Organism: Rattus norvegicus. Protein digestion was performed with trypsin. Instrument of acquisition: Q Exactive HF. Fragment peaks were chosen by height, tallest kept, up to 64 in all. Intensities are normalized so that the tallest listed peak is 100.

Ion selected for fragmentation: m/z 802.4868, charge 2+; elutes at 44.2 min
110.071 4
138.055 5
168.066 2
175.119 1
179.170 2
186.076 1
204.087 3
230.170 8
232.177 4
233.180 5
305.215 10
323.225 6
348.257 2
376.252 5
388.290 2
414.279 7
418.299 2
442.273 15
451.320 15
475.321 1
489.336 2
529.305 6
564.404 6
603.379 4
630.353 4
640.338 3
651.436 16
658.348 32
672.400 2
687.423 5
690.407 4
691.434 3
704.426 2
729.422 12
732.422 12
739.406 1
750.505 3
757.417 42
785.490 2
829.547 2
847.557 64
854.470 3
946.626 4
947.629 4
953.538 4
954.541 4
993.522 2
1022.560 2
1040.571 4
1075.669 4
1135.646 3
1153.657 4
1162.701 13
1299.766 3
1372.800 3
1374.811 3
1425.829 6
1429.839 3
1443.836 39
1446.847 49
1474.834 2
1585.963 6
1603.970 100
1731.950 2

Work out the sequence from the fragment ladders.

The precursor has m/z 802.4868 and charge 2+, which gives a neutral mass of 1602.959 Da.

y ladder, starting at 19.018 for water plus a proton, read from the C-terminus:
y1 451.320: +432.302 = K(+304.21)
y2 564.404: +113.084 = L/I
y3 651.436: +87.032 = S
y4 750.505: +99.069 = V
y5 847.557: +97.052 = P
y6 946.626: +99.069 = V
y7 1075.669: +129.043 = E
y8 1162.701: +87.032 = S
Delta (MH+ - last y): 441.27 = H with the terminal +304.21

In the b series, reading runs from the N-terminus and begins at a proton (1.007):
b1 442.273: +441.266 = H with the terminal +304.21
b2 529.305: +87.032 = S
b3 658.348: +129.043 = E
b4 757.417: +99.069 = V
b5 854.470: +97.053 = P
b6 953.538: +99.068 = V
b7 1040.571: +87.033 = S
b8 1153.657: +113.086 = L/I
Remaining mass between the last b ion and MH+ - H2O: 432.30 = K(+304.21)

The matched sequence, [TMTpro]-HSEVPVSLK[TMTpro], has a theoretical mass of 1602.959 Da. Telling L from I takes more than these masses.

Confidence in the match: confident, 99%
What each peak is: 110.07 (H immonium), 305.22 (whole tag), 414.28 (a1), 442.27 (b1), 451.32 (y1), 529.31 (b2), 564.40 (y2), 630.35 (a3), 640.34 (b3-H2O), 651.44 (y3), 658.35 (b3), 729.42 (a4), 739.41 (b4-H2O), 750.51 (y4), 757.42 (b4), 829.55 (y5-H2O), 847.56 (y5), 854.47 (b5), 946.63 (y6), 947.63 (y6 M+1), 953.54 (b6), 954.54 (b6 M+1), 1022.56 (b7-H2O), 1040.57 (b7), 1075.67 (y7), 1135.65 (b8-H2O), 1153.66 (b8), 1162.70 (y8), 1603.97 (parent)